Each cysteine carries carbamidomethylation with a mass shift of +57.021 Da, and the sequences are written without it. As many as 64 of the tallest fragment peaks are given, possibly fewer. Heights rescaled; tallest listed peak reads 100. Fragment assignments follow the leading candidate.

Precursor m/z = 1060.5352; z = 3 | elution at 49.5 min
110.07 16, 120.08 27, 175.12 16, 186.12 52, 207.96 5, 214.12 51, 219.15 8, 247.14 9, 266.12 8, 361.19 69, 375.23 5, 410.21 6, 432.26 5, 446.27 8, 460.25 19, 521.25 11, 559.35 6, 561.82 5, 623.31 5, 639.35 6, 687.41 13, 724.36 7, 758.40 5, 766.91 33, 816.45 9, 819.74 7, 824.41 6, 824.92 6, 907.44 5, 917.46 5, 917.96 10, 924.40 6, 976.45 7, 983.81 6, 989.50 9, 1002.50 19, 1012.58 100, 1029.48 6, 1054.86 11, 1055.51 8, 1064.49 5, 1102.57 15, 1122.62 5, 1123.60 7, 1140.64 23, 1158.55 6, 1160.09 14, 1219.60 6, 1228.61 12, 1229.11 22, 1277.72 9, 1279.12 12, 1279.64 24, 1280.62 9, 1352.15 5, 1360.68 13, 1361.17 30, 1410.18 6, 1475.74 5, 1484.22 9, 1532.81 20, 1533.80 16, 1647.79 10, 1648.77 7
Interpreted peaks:
y1 +R	175.12
y3 +SL	375.23
y4 +A	446.27
y5 +L	559.35
y6 +Q	687.41
y7 +E	816.45
y9 +PV	1012.58
y10 +Q	1140.64
y11 +H	1277.72
y11^2	639.35
y14 +GPT	1532.81
y14^2	766.91
y15^2 +D	824.41
y17^2 +GE	917.46
y19^2 +GL	1002.50
y21^2 +SI	1102.57
y22^2 +D	1160.09
y23^2 +H	1228.61
y24^2 +T	1279.12
y25^2 +Y	1360.68
y26^2 +V	1410.18
y27^3 +F	989.50
b2 +NV	214.12
b3 +F	361.19
b4 +V	460.25
b5 +Y	623.31
b6 +T	724.36
b8 +HD	976.45
b15	1647.79
y10-H2O	1122.62
y10-NH3	1123.60
y10-H2O^2	561.82
y14-NH3^2	758.40
y23-H2O^2	1219.60
y25-NH3^2	1352.15
b10-H2O	1158.55
a2	186.12
a4	432.26
precursor-NH3^3	1054.86
int(VF-CO)	219.15
int(VF)	247.14
int(HQ)	266.12
int(FVY)	410.21
imm(H)	110.07
imm(F)	120.08
y15^2 13C	824.92
y17^2 13C	917.96
y23^2 13C	1229.11
ID: NVFVYTHDSIGLGEDGPTHQPVEQLASLR (confidence 0.99)
Molecular formula: C140H215N39O46; Error: +4.8 ppm; Bonds covered: 20 of 28; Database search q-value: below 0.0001; Measured neutral mass: 3178.584 Da

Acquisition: The enzyme used for digestion was trypsin. Spectra were acquired by HCD fragmentation; the instrument was Q Exactive.